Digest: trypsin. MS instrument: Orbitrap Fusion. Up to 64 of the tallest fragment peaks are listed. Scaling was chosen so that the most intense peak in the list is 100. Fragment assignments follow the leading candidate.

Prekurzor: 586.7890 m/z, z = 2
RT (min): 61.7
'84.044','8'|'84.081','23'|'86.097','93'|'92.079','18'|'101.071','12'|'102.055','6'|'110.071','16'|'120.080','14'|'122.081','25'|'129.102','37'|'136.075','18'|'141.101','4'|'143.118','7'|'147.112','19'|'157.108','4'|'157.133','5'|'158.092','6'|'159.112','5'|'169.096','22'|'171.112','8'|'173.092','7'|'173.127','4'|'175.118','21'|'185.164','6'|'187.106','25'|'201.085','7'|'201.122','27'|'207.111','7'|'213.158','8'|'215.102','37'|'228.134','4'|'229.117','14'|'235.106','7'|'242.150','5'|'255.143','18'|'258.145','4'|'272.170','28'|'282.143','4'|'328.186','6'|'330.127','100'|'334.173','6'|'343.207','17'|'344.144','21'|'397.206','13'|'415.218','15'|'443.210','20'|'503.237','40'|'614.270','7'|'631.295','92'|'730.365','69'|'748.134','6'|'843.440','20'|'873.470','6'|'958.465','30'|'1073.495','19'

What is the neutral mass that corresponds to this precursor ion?
The neutral mass is 1171.563 Da, from (m/z − 1.00728) × 2.

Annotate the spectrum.
175.118	y1 +R
272.170	y2 +P
343.207	y3 +A
503.237	y4 +C[Carbamidomethyl]
631.295	y5 +Q
730.365	y6 +V
843.440	y7 +L
958.465	y8 +D
1073.495	y9 +D
215.102	b2 +VD
330.127	b3 +D
443.210	b4 +L
157.108	y1-H2O
158.092	y1-NH3
255.143	y2-NH3
614.270	y5-NH3
187.106	a2
415.218	a4
141.101	int. AP-CO
169.096	int. AP
185.164	int. LV-CO
201.122	int. DL-CO
213.158	int. LV
228.134	int. VQ
229.117	int. DL
328.186	int. DLV
344.144	int. DDL
84.044	imm. Q-NH3
86.097	imm. L/I
101.071	imm. Q

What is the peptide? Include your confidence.
#1 VDDLVQC[Carbamidomethyl]APR | confident, 99%

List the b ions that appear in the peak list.
b2, b3 and b4.

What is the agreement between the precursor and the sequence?
Calculated m/z 586.7901 implies an error of -1.8 ppm.

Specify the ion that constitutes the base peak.
m/z 330.127, ion b3, the first 3 residues (VDD), charge 1+.

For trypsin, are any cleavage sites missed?
Zero.